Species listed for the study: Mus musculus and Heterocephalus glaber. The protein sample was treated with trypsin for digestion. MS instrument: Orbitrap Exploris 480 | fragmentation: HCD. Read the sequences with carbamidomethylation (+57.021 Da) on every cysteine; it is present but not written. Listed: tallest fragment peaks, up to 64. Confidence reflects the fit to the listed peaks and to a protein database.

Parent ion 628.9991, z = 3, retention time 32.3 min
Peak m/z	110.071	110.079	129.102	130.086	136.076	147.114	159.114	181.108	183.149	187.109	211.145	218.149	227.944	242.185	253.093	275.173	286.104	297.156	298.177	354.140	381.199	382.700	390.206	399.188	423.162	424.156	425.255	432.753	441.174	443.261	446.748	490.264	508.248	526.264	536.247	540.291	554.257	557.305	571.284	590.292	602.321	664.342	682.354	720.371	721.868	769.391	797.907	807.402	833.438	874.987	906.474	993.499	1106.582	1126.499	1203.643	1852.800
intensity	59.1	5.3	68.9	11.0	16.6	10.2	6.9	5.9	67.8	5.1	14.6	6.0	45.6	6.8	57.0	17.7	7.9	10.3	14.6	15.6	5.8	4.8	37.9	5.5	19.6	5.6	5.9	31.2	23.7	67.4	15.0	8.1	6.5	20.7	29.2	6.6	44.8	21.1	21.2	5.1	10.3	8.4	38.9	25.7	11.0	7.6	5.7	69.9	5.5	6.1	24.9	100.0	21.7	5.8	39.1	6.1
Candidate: HDTSLKPISVSYNPAGAK (99%)
Theoretical neutral mass: 1883.9741 Da
Precursor mass error: +0.7 ppm
Explained intensity: 84%
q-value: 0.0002
Protein match: Carbonic anhydrase (Ca1, A0AAX6ST34)
Residues: 57-74
Species: Heterocephalus glaber
Measured neutral mass: 1883.975 Da
Assigned peaks: y1 at 147.114, y2 at 218.149, y3 at 275.173, y5 at 443.261, y6 at 557.305, y7 at 720.371, y8 at 807.402, y9 at 906.474, y10 at 993.499, y11 at 1106.582, y12 at 1203.643, y12++ at 602.321, b2 at 253.093, b3 at 354.140, b4 at 441.174, b5 at 554.257, b6 at 682.354, b7++ at 390.206, b8++ at 446.748, b9++ at 490.264, b13++ at 721.868, y1-H2O at 129.102, y1-NH3 at 130.086, b4-H2O at 423.162, b5-H2O at 536.247, b6-H2O at 664.342, b7-H2O++ at 381.199, a5 at 526.264, int. SV-CO at 159.114, int. PI-CO at 183.149, int. SV at 187.109, int. PI at 211.145, int. LK at 242.185, int. PAGA at 297.156, int. PIS at 298.177, immonium H at 110.071, immonium Y at 136.076